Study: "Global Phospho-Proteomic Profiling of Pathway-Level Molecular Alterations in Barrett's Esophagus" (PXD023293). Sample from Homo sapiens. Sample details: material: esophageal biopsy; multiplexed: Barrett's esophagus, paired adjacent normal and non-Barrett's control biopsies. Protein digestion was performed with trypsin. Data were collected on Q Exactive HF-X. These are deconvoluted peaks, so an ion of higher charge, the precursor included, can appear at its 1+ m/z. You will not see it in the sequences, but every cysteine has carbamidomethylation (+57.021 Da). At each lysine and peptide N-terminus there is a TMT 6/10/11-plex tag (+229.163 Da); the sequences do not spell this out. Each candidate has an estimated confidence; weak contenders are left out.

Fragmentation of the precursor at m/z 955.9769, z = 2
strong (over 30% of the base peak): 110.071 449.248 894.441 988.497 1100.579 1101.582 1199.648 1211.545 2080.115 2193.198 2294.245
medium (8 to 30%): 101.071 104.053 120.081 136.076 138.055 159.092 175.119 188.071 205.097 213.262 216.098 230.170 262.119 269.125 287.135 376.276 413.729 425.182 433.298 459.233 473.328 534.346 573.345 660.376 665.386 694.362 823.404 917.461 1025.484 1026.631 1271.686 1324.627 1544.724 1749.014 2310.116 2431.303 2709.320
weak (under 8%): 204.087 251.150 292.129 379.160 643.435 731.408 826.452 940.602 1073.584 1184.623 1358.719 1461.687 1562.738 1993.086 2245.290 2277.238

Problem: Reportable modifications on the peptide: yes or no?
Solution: None.

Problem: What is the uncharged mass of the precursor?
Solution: In daltons, 1909.939, from (m/z − 1.00728) × 2.

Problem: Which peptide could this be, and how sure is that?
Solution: LTESPCALVASQYGW
Match confidence: 99%

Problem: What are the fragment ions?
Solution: 101.071 Imm-Q, 136.076 Imm-Y, 159.092 Imm-W, 205.097 y(1), 230.170 tag ion, 262.119 y(2), 269.125 internal-ASQ-H2O, 287.135 internal-ASQ, 379.160 internal-SQY, 425.182 y(3), 573.345 b(3), 660.376 b(4), 917.461 b(6), 988.497 b(7), 1073.584 a(8), 1101.582 b(8), 1271.686 b(10), 1358.719 b(11)

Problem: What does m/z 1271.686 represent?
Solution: Assignment for m/z 1271.686: b(10), i.e. the first 10 residues (LTESPCALVA), charge 1+.